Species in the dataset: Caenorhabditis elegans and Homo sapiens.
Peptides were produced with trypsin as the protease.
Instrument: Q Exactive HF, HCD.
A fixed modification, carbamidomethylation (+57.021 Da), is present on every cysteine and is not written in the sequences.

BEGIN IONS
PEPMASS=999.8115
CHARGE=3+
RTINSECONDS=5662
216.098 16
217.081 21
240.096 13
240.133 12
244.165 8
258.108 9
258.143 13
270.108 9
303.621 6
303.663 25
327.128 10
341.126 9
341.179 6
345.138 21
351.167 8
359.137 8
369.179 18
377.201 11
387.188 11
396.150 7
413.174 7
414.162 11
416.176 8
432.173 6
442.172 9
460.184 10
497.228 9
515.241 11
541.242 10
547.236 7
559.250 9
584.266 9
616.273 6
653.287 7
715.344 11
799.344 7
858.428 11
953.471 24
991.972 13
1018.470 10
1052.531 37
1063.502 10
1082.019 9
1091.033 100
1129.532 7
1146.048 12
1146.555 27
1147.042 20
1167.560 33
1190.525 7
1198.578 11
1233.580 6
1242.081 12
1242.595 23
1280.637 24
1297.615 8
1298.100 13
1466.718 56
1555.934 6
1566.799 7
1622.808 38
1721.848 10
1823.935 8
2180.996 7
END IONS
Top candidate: VASEQSSQPTCTVGVWIDVGSRFETEK
Posterior probability: 99%
Alternatives: nothing close
Calculated monoisotopic mass: 2996.4186 Da
Precursor mass error: -2.0 ppm
Share of listed intensity explained: 72%
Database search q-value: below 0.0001
Source protein: Cytochrome b-c1 complex subunit 1, mitochondrial (UQCRC1, P31930)
Position in protein: 59-85
Organism: Homo sapiens
Measured neutral mass: 2996.413 Da
Identified fragments: 377.201 y3 +TEK; 953.471 y8; 1052.531 y9 +V; 1167.560 y10 +D; 1280.637 y11 +I; 1466.718 y12 +W; 1622.808 y14 +GV; 1721.848 y15 +V; 991.972 y17++ +CT; 1091.033 y19++ +PT; 1198.578 y21++ +SQ; 1242.081 y22++ +S; 258.143 b3 +VAS; 387.188 b4 +E; 515.241 b5 +Q; 1082.019 y19-H2O++; 1146.048 y20-H2O++; 1146.555 y20-NH3++; 1233.580 y22-NH3++; 1297.615 y23-NH3++; 240.133 b3-H2O; 369.179 b4-H2O; 497.228 b5-H2O; 584.266 b6-H2O; 799.344 b8-H2O; 216.098 internal-QS; 217.081 internal-SE; 240.096 internal-EQ-H2O; 258.108 internal-EQ; 327.128 internal-SEQ-H2O; 341.126 internal-PTC-H2O; 345.138 internal-SEQ; 359.137 internal-PTC; 416.176 internal-ASEQ; 432.173 internal-SEQS; 460.184 internal-PTCT; 559.250 internal-PTCTV; 616.273 internal-PTCTVG